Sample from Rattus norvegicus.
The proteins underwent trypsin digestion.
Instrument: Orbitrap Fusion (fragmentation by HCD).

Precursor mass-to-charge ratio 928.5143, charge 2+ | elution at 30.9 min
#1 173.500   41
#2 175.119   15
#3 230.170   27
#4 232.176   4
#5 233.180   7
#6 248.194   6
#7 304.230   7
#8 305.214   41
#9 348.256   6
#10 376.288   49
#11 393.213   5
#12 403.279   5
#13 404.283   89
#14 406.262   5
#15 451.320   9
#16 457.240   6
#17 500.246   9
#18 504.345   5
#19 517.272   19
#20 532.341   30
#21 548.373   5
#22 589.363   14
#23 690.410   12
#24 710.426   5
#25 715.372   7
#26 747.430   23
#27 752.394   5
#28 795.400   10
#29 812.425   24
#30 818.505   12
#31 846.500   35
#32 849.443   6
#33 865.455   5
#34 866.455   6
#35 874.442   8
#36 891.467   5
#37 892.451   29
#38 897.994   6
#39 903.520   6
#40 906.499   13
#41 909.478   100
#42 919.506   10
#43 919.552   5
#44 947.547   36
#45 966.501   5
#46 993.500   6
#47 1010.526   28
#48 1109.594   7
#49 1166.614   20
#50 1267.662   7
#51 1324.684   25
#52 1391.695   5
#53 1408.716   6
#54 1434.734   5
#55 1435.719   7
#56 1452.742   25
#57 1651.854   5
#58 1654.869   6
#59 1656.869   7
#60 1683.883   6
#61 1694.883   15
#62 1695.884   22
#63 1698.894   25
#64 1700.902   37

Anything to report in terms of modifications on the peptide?
Yes. To report: a TMTpro tag on the N-terminus.

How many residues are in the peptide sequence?
A total of 16 residues.

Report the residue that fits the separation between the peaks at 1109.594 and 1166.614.
The spacing of 57.020 matches glycine (G), whose residue mass is 57.021.

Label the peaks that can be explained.
175.119  y1
305.214  intact tag
376.288  a1
393.213  int TPPP
404.283  b1
500.246  y5-NH3
504.345  a2
517.272  y5
532.341  b2
589.363  b3
690.410  b4
715.372  y7
747.430  b5
795.400  y8-NH3
812.425  y8
818.505  a6
846.500  b6
891.467  y9-H2O
892.451  y9-NH3
909.478  y9
919.506  p-H2O^2
919.552  a7
947.547  b7
993.500  y10-NH3
1010.526  y10
1109.594  y11
1166.614  y12
1267.662  y13
1324.684  y14
1434.734  y15-H2O
1435.719  y15-NH3
1452.742  y15

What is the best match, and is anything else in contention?
(+304.21)-VQGTGVTPPPTPSGTR (very high)

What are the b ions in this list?
b1, b2, b3, b4, b5, b6 and b7.

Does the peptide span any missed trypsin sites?
No.

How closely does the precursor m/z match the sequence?
The calculated m/z equals 928.5135; accordingly, the error equals +0.9 ppm.